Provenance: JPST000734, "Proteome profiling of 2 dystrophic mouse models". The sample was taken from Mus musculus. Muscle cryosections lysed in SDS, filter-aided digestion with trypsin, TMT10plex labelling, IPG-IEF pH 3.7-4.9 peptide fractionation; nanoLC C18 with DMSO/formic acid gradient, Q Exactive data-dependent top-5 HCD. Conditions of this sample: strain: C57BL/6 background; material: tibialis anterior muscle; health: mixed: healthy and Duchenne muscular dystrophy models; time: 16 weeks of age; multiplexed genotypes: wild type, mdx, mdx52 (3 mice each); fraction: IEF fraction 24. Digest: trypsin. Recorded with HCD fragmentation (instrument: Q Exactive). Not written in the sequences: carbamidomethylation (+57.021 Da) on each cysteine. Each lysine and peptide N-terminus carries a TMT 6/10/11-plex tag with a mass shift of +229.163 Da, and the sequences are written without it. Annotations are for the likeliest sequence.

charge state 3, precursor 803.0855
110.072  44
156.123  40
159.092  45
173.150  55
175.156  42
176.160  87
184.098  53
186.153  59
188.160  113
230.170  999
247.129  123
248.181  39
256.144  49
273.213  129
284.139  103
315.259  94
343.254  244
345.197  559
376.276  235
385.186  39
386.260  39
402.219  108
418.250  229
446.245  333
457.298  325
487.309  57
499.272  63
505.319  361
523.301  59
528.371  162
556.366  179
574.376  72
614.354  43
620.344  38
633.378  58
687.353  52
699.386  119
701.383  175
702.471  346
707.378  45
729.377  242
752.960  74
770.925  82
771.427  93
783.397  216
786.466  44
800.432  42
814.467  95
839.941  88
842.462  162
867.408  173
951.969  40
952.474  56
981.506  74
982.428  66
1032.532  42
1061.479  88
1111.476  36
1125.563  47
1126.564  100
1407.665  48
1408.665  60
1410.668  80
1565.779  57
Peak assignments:
y1+ +K: 376.276
y2+ +E: 505.319
y3+ +D: 620.344
y4+ +S: 707.378
y5+ +C: 867.408
y6+ +D: 982.428
y7+ +E: 1111.476
y9+ +PK: 1565.779
y9++: 783.397
y10++ +L: 839.941
y12++ +PW: 981.506
b1+ +D: 345.197
b2+ +T: 446.245
b4+ +PW: 729.377
b5+ +L: 842.462
b9++: 770.925
b12++ +CSD: 951.969
y2-H2O+: 487.309
a2+: 418.250
a4+: 701.383
a5+: 814.467
internal TPW: 385.186
internal PKED: 699.386
imm(W): 159.092
cleaved tag: 230.170
b9++ M+1: 771.427
b12++ M+1: 952.474
Peptide call: DTPWLPKEDCSDEK 99%
Calculated mass: 2406.2346 Da
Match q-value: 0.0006
Source protein: Protein-arginine deiminase type-2 (Padi2, Q08642)
Species: Mus musculus
Order taken from the database: P3-W4, P6-K7